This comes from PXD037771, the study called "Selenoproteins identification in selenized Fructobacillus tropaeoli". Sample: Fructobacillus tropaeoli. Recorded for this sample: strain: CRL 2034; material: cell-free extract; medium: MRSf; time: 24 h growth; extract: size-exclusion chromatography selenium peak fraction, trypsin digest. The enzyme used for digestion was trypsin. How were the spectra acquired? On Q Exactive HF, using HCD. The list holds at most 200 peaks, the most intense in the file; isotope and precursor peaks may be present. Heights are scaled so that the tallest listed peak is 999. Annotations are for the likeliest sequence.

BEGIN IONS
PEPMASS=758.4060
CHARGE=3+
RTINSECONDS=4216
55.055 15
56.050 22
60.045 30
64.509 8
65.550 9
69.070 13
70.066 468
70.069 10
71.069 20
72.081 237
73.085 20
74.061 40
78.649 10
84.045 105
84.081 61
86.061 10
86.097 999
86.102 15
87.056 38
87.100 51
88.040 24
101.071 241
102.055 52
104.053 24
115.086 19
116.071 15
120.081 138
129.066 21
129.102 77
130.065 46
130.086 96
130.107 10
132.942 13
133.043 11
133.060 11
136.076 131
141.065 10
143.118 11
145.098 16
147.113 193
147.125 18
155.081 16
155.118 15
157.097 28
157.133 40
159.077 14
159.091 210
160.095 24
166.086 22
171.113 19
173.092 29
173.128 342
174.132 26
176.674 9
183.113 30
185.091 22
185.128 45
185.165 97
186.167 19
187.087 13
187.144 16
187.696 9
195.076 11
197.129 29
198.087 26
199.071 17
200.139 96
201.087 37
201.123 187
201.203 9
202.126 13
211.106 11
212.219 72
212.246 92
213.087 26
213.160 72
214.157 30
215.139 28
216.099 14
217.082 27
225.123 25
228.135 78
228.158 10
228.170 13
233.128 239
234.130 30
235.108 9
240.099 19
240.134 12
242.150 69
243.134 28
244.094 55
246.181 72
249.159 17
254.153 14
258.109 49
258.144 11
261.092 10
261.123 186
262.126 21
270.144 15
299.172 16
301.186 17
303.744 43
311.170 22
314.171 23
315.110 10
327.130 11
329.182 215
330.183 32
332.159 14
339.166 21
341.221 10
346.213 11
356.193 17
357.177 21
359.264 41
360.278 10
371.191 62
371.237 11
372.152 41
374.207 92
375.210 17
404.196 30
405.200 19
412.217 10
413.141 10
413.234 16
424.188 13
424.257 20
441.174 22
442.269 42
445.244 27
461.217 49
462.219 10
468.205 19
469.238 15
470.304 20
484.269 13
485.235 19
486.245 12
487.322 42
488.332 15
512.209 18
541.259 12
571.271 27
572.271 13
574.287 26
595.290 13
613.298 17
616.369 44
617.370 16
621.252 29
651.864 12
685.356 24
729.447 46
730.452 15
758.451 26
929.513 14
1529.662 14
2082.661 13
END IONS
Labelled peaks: y1 +K (147.113), y1++ (74.061), y2 +V (246.181), y3 +I (359.264), y4 +Q (487.322), y5 +E (616.369), y6 +L (729.447), y8 +AE (929.513), y11++ +PYL (651.864), b2 +SI (201.123), b3 +Q (329.182), b4 +I (442.269), b6 +NE (685.356), y1-H2O (129.102), y1-NH3 (130.086), y2-H2O (228.170), y4-NH3 (470.304), b2-H2O (183.113), b3-H2O (311.170), b4-H2O (424.257), a1 (60.045), a2 (173.128), a3 (301.186), internal SA-H2O (141.065), internal LA-CO (157.133), internal SA (159.077), internal AE-CO (173.092), internal LA (185.128), internal IV-CO (185.165), internal QS-H2O (198.087), internal IN-CO (200.139), internal AE (201.087), internal IV (213.160), internal EL-CO (215.139), internal QS (216.099), internal EL-H2O (225.123), internal IN (228.135), internal PY-CO (233.128), internal EQ-H2O (240.099), internal IQ (242.150), internal EL (243.134), internal NE (244.094), internal EQ (258.109), internal PY (261.123), internal LAE (314.171), internal APY (332.159), internal INE-H2O (339.166), internal QIV (341.221), internal QIN (356.193), internal INE (357.177), internal LEQ (371.191), internal NEQ (372.152), internal PYL (374.207), internal APYL (445.244), internal QINE (485.235), internal PYLAE (574.287), immonium P (70.066), immonium V (72.081), immonium E-H2O (84.045), immonium K-NH3 (84.081), immonium L/I (86.097), immonium N (87.056), immonium Q (101.071), immonium E (102.055), immonium Y (136.076), immonium P M+1 (71.069), immonium V M+1 (73.085), immonium L/I M+1 (87.100), y1-H2O M+1 (130.107), a2 M+1 (174.132), internal IV-CO M+1 (186.167), b2 M+1 (202.126), internal PY-CO M+1 (234.130), internal PY M+1 (262.126), b3 M+1 (330.183), internal PYL M+1 (375.210), y5 M+1 (617.370), y6 M+1 (730.452)
Peptide candidates: {"SIQINEQSAPYLAELEQIVK": "99%"}
Mods: none; Calculated mass: 2272.1951 Da; Precursor mass error: +0.5 ppm; Intensity explained: 76%; Bond coverage: 12 of 19; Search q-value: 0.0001; Precursor neutral mass: 2272.196 Da